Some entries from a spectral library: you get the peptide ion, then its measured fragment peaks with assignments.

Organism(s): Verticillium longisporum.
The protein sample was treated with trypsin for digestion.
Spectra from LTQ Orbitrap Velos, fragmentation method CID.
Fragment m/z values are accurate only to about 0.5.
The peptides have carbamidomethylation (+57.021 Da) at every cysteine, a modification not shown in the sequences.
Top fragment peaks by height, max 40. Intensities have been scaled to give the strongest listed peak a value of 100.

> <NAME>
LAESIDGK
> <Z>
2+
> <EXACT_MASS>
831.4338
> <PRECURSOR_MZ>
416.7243
m/z	Intensity	annotation
157.22	11	a2
185.14	23	b2
186.15	1
204.19	8	y2
314.19	4	b3
315.64	1
319.21	3	y3
324.70	1
401.12	2
407.72	11	p-H2O 2+
432.41	3	y4
496.24	1	b5-H2O
514.34	1	b5
519.25	18	y5
552.27	5
553.13	2
611.36	2	b6-H2O
629.22	7	b6
630.36	11	y6-H2O
648.28	100	y6
649.31	2	y6 isotope
719.34	13	y7
Assignment confidence: 0.99